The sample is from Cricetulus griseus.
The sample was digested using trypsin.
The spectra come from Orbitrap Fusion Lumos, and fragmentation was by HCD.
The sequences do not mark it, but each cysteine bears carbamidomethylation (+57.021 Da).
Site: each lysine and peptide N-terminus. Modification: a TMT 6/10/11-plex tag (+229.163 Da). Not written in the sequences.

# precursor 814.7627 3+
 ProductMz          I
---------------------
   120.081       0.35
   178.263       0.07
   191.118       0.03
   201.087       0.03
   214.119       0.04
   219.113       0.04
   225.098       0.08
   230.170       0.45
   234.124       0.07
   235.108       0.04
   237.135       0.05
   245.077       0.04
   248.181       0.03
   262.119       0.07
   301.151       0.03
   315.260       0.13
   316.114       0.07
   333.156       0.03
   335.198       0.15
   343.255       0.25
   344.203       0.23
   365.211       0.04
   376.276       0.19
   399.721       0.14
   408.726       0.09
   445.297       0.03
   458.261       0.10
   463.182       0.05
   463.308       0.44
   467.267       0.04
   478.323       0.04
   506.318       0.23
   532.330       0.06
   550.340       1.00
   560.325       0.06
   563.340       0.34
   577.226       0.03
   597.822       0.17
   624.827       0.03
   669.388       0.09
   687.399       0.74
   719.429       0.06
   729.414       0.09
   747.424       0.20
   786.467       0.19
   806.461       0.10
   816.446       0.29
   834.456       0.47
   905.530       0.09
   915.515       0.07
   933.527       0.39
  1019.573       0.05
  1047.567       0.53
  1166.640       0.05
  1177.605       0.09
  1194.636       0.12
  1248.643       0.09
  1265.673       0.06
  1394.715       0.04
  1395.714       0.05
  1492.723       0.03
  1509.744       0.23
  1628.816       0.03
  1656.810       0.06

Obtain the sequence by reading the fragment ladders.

Charge 3+ and m/z 814.7627 put the neutral mass of the precursor at 2441.266 Da.

y ions: C-terminus first, starting mass water plus a proton (19.018):
y1 376.276: +357.258 = K(+229.16)
y2 463.308: +87.032 = S
y3 550.340: +87.032 = S
y4 687.399: +137.059 = H
y5 786.467: +99.068 = V
y ion 1177.605: +391.138 = unidentified residues
y ion 1248.643: +71.038 = A
y ion 1395.714: +147.071 = F
Between the last y ion and the whole peptide (MH+): 1046.56 = unidentified residues

Stepping through the b ions from the N-terminus, beginning from a proton (1.007):
b1 343.255: +342.248 = L/I with the terminal +229.16
b2 506.318: +163.063 = Y
b3 563.340: +57.022 = G
b5 747.424: +184.084 = maybe P + S; order not shown
b6 834.456: +87.032 = S
b7 933.527: +99.071 = V
b8 1047.567: +114.040 = N
b9 1194.636: +147.069 = F
b10 1265.673: +71.037 = A
b11 1394.715: +129.042 = E
b12 1509.744: +115.029 = D
b13 1656.810: +147.066 = F

Result: LYG<184.084>SVNFAEDFVHSSK, incomplete where a mass is shown. Any L could be I.

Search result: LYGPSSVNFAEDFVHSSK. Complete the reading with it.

184.084 Da is PS, whose residues add up to 184.085.
Total: 2441.263 Da calculated, 2441.266 Da from the precursor.

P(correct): 99%
Peak identities: 376.276 -> y1; 463.308 -> y2; 550.340 -> y3; 687.399 -> y4; 344.203 -> y4++; 786.467 -> y5; 467.267 -> y6++; 1177.605 -> y8; 1248.643 -> y9; 624.827 -> y9++; 1395.714 -> y10; 343.255 -> b1; 506.318 -> b2; 563.340 -> b3; 747.424 -> b5; 834.456 -> b6; 933.527 -> b7; 1047.567 -> b8; 1194.636 -> b9; 1265.673 -> b10; 1394.715 -> b11; 1509.744 -> b12; 1656.810 -> b13; 445.297 -> y2-H2O; 532.330 -> y3-H2O; 669.388 -> y4-H2O; 335.198 -> y4-H2O++; 729.414 -> b5-H2O; 816.446 -> b6-H2O; 915.515 -> b7-H2O; 1492.723 -> b12-NH3; 315.260 -> a1; 478.323 -> a2; 719.429 -> a5; 806.461 -> a6; 905.530 -> a7; 1019.573 -> a8; 1166.640 -> a9; 1628.816 -> a13; 191.118 -> internal-FA-CO; 201.087 -> internal-AE; 214.119 -> internal-VN; 219.113 -> internal-FA; 225.098 -> internal-HS; 234.124 -> internal-NF-CO; 237.135 -> internal-VH; 245.077 -> internal-ED; 262.119 -> internal-NF; 301.151 -> internal-SVN; 316.114 -> internal-AED; 333.156 -> internal-NFA; 463.182 -> internal-FAED; 120.081 -> Imm-F; 230.170 -> intact tag